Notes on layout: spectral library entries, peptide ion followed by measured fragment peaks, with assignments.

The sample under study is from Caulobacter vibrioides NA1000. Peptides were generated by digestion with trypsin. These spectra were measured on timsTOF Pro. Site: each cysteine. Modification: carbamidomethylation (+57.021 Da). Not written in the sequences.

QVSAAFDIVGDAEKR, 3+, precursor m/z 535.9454
mass=675.344, height=1000, ion=y6
mass=747.399, height=694
mass=774.410, height=611, ion=y7
mass=646.352, height=387
mass=701.327, height=294, ion=b7-18
mass=575.314, height=219
mass=860.487, height=201
mass=476.245, height=160
mass=1002.516, height=154, ion=y9
mass=503.293, height=145, ion=y4
mass=439.222, height=129, ion=b5-18
mass=303.211, height=122, ion=y2
mass=757.388, height=121, ion=y7-17
mass=774.415, height=106
mass=618.328, height=106
mass=610.822, height=99, ion=y11^2
mass=729.387, height=99
mass=887.491, height=96, ion=y8
mass=575.805, height=92
mass=492.209, height=86
mass=263.102, height=86, ion=internal FD
mass=719.328, height=81, ion=b7
mass=334.138, height=81, ion=internal AFD
mass=601.292, height=80, ion=y5-17
mass=1002.529, height=77
mass=503.303, height=75
mass=814.408, height=73, ion=b8-18
mass=323.174, height=72
mass=419.231, height=61
mass=358.169, height=59
mass=586.292, height=58, ion=b6-18
mass=504.289, height=53
mass=376.191, height=47
mass=560.269, height=47
mass=482.263, height=45
mass=658.311, height=44, ion=y6-17
mass=369.177, height=42, ion=b4-17
mass=411.227, height=42
mass=690.855, height=41
mass=530.607, height=40
mass=341.180, height=39
mass=529.932, height=38
mass=351.167, height=37
mass=618.318, height=37, ion=y5
mass=504.241, height=36
mass=349.188, height=36
mass=529.947, height=36, ion=parent-18^3
mass=405.176, height=36, ion=internal AAFD
mass=474.197, height=34
mass=368.195, height=34, ion=b4-18
mass=690.354, height=32
mass=546.295, height=32
mass=302.133, height=31
mass=377.184, height=31
mass=459.219, height=30
mass=306.181, height=29
mass=298.152, height=29
mass=286.189, height=29, ion=y2-17
mass=458.252, height=29
mass=684.332, height=29
mass=506.301, height=28
mass=531.762, height=27
mass=421.740, height=26
mass=468.747, height=24
Probability: 99%